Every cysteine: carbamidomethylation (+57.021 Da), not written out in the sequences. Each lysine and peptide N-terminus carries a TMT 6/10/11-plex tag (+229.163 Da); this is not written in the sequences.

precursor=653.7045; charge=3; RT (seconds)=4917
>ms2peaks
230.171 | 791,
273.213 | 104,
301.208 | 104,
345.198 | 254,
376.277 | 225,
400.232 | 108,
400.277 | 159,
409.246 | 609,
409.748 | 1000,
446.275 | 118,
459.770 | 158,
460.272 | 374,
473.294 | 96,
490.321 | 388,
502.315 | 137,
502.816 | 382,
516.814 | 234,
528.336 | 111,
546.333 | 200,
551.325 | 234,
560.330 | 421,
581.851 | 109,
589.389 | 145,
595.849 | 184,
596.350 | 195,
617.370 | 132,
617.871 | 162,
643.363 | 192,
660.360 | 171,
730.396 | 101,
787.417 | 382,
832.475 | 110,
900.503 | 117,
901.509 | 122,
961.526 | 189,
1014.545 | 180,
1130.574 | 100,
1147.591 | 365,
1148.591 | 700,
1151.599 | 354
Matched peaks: 376.277 is y1 +K | 490.321 is y2 +N | 589.389 is y3 +V | 832.475 is y5 +DQ | 301.208 is b1 +A | 400.277 is b2 +V | 528.336 is b3 +Q | 643.363 is b4 +D | 730.396 is b5 +S | 787.417 is b6 +G | 900.503 is b7 +L | 1014.545 is b8 +N | 473.294 is y2-NH3 | 273.213 is a1 | 230.171 is whole tag | 901.509 is b7 13C
Peptide call: AVQDSGLNLDQVNK
Est. probability: 99%
PTMs: only the fixed ones
Formula: C78[13C]8H145N21[15N]2O28
Theoretical neutral mass: 1958.0838 Da
Precursor error: +4.0 ppm
Share of listed intensity explained: 33%
Backbone bonds with an ion: 12 of 13
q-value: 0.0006
Source protein: 3-oxoacyl-[acyl-carrier-protein] synthase 2 (Dhaf_3814, B8FRS0)
Residues: 85-98
Precursor neutral mass: 1958.092 Da
Peptide ends: one end was not made by the enzyme

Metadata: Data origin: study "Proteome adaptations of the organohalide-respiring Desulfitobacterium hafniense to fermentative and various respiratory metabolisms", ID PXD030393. Taxonomy: Desulfitobacterium hafniense DCB-2. Protein digestion was performed with trypsin. The instrument was Orbitrap Fusion Lumos, and the fragmentation method was HCD.